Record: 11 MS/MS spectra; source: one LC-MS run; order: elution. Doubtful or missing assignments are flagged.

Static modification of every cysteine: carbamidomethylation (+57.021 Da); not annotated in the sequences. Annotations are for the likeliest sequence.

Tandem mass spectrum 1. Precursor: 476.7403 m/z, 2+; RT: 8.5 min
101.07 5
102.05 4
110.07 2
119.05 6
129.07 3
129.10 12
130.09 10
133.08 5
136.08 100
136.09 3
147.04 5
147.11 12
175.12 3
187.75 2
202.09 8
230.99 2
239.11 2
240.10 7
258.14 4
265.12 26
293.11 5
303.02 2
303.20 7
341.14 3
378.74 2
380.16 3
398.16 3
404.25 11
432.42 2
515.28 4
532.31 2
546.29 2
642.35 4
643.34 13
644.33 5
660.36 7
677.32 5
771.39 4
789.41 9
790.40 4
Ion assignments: {"136.08": "immonium Y", "265.12": "a2", "643.34": "y6-NH3", "147.11": "y1", "129.10": "y1-H2O", "404.25": "y4", "130.09": "y1-NH3", "789.41": "y7", "660.36": "y6", "303.20": "y3", "293.11": "b2", "101.07": "immonium Q", "642.35": "y6-H2O", "771.39": "y7-H2O", "515.28": "y5-NH3", "258.14": "y5-NH3++", "102.05": "immonium E", "532.31": "y5"}
Rank 1: YEQQTGVK
Confidence: secure, 98%
PTMs: none
Calculated monoisotopic mass: 951.4662 Da
Error: -0.1 ppm
Share of listed intensity explained: 76%
Neutral mass: 951.466 Da
Order not shown by the fragments: G6-V7

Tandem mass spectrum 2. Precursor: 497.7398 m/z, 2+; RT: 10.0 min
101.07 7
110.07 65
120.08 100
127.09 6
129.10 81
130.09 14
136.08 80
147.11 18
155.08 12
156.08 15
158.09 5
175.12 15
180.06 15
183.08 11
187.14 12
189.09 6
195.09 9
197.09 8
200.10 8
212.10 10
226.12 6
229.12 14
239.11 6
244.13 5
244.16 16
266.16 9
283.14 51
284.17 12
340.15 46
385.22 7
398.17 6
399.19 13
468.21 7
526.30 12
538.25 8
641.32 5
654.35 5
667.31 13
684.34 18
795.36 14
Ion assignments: none
Rank 1: unidentified
Neutral mass: 993.465 Da

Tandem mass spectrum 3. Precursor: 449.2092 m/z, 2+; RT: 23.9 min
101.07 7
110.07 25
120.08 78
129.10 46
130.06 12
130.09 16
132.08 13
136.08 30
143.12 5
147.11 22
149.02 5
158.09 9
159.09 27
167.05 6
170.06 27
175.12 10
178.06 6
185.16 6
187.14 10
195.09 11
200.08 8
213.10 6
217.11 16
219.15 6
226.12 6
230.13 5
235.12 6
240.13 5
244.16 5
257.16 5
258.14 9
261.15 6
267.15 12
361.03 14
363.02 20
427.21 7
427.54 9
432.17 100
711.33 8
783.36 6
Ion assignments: {"129.10": "y1-H2O", "136.08": "immonium Y", "159.09": "immonium W", "147.11": "y1", "130.09": "y1-NH3", "258.14": "y2-NH3", "711.33": "y6", "101.07": "immonium Q", "257.16": "y2-H2O", "230.13": "a2"}
Rank 1: WASDYQK
Confidence: uncertain, 60%
Neutral mass: 896.404 Da

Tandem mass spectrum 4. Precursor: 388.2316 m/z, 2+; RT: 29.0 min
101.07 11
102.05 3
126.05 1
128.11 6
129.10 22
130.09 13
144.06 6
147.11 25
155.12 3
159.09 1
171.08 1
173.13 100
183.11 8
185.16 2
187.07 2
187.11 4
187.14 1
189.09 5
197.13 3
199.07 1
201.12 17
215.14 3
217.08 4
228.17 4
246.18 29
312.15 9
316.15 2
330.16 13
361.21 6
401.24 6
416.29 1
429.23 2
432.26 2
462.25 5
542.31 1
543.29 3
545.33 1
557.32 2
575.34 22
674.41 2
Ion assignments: {"173.13": "a2", "246.18": "y2", "147.11": "y1", "575.34": "y5", "129.10": "y1-H2O", "201.12": "b2", "330.16": "internal-LTD", "130.09": "y1-NH3", "312.15": "internal-LTD-H2O", "183.11": "b2-H2O", "361.21": "y3", "462.25": "y4", "189.09": "internal-TD-CO", "217.08": "internal-TD", "228.17": "y2-H2O", "215.14": "internal-LT", "197.13": "internal-LT-H2O", "557.32": "y5-H2O", "429.23": "internal-VLTD", "316.15": "internal-TDV", "674.41": "y6", "187.14": "internal-LT-CO", "199.07": "internal-TD-H2O"}
Rank 1: TVLTDVK
Confidence: secure, 98%
PTMs: none
Calculated monoisotopic mass: 774.4487 Da
Error: -0.1 ppm
Share of listed intensity explained: 85%
Neutral mass: 774.449 Da
Order not shown by the fragments: none

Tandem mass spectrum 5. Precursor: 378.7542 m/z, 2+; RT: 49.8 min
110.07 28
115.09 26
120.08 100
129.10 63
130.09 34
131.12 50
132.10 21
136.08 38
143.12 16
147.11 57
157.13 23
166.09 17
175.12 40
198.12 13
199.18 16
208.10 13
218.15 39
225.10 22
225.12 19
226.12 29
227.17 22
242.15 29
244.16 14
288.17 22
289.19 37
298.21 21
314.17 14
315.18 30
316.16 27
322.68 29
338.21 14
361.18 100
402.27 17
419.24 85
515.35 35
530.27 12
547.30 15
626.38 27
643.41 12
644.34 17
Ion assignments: {"129.10": "y1-H2O", "147.11": "y1", "515.35": "y5", "130.09": "y1-NH3", "626.38": "y6-NH3", "225.12": "b2-NH3", "402.27": "y4", "338.21": "b3-NH3", "643.41": "y6"}
Rank 1: LQLAALK
Confidence: favoured, 75%
Alternatives: IAGILAAK [outside chance, 15%]
The fragments do not clearly separate these candidates.
Neutral mass: 755.494 Da

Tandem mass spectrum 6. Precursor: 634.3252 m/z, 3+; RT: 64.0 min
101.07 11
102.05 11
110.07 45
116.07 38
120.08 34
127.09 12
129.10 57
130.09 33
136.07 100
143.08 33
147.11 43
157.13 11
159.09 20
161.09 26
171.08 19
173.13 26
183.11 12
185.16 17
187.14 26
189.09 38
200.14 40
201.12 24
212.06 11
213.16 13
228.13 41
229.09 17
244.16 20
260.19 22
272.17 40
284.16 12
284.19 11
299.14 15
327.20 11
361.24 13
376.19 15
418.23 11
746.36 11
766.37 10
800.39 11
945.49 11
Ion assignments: none
Rank 1: no reliable match
Neutral mass: 1899.954 Da

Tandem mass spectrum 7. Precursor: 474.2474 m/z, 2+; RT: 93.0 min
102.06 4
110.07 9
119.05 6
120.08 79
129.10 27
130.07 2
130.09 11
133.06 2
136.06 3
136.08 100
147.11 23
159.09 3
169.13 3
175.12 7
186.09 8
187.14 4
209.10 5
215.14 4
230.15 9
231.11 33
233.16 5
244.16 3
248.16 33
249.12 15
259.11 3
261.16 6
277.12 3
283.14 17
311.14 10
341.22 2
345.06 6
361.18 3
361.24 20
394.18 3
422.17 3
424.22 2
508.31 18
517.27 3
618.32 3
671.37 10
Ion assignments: {"136.08": "immonium Y", "120.08": "immonium F", "248.16": "y2", "129.10": "y1-H2O", "147.11": "y1", "361.24": "y3", "508.31": "y4", "283.14": "internal-FY-CO", "249.12": "a2", "130.09": "y1-NH3", "311.14": "internal-FY", "671.37": "y5", "230.15": "y2-H2O", "261.16": "internal-FL", "233.16": "internal-FL-CO", "187.14": "internal-LT-CO", "102.06": "a1", "215.14": "internal-LT", "422.17": "b3-H2O", "259.11": "b2-H2O", "277.12": "b2"}
Rank 1: EFYFLTK
Confidence: probable, 90%
PTMs: none
Calculated monoisotopic mass: 946.4800 Da
Error: +0.2 ppm
Share of listed intensity explained: 79%
Neutral mass: 946.480 Da
Order not shown by the fragments: E1-F2

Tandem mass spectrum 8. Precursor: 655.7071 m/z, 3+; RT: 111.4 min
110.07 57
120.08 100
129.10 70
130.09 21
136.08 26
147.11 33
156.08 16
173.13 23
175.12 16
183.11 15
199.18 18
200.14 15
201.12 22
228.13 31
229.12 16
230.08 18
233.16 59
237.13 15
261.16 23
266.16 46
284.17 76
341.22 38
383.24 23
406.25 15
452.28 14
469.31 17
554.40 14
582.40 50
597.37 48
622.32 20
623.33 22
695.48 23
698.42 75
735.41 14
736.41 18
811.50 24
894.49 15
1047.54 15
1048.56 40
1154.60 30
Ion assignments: none
Rank 1: no reliable match
Neutral mass: 1964.099 Da

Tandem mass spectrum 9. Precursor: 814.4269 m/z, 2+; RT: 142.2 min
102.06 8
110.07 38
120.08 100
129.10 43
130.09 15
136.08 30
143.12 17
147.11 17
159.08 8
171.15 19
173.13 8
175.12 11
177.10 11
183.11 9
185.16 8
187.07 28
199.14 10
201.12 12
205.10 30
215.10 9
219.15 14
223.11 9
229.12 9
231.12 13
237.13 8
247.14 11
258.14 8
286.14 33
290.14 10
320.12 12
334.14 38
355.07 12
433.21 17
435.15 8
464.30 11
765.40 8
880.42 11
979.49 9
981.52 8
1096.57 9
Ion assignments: none
Rank 1: unknown
Neutral mass: 1626.839 Da

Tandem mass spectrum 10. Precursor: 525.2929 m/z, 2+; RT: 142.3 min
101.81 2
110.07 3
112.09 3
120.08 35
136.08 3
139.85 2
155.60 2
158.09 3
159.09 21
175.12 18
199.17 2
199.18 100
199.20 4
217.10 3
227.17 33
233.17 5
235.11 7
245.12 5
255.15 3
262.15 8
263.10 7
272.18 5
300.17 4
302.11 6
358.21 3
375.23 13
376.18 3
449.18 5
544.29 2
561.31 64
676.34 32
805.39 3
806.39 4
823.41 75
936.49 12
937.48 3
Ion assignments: {"199.18": "a2", "823.41": "y7", "227.17": "b2", "175.12": "y1", "375.23": "y3", "936.49": "y8", "262.15": "y2", "245.12": "y2-NH3", "806.39": "y7-NH3", "136.08": "immonium Y", "358.21": "y3-NH3", "158.09": "y1-NH3", "805.39": "y7-H2O", "112.09": "immonium R-NH3"}
Rank 1: ILYNGNLSR
Confidence: probable, 95%
PTMs: none
Calculated monoisotopic mass: 1048.5665 Da
Error: +4.5 ppm
Share of listed intensity explained: 56%
Neutral mass: 1048.571 Da
Order not shown by the fragments: Y3-N6

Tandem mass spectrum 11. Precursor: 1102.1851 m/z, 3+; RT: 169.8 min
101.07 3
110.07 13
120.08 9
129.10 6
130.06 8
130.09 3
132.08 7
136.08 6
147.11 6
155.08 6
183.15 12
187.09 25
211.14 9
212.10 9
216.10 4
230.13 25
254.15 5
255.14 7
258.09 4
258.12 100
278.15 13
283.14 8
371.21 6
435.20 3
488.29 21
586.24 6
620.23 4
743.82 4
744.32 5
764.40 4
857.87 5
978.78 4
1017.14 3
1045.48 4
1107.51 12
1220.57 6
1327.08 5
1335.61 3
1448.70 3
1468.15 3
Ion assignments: {"258.12": "b2", "230.13": "a2", "488.29": "y4", "110.07": "immonium H", "278.15": "y2", "1107.51": "y9", "183.15": "internal-LP-CO", "212.10": "internal-PGG", "120.08": "immonium F", "211.14": "internal-LP", "283.14": "internal-PGGA", "371.21": "b3", "155.08": "internal-PG", "147.11": "y1", "129.10": "y1-H2O", "216.10": "internal-GAS", "978.78": "y27+++", "764.40": "y6", "1448.70": "y12", "130.09": "y1-NH3"}
Rank 1: AWLPGGASTDFLTASDEHLDLPMDFEPIMK
Confidence: probable, 90%
PTMs: none
Calculated monoisotopic mass: 3303.5468 Da
Error: -4.0 ppm
Share of listed intensity explained: 70%
Neutral mass: 3303.533 Da
Order not shown by the fragments: A1-W2, P4-H18, L19-L21, P22-D24, F25-E26, P27-I28

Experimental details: Cleaved with trypsin. Measured on Q Exactive (HCD).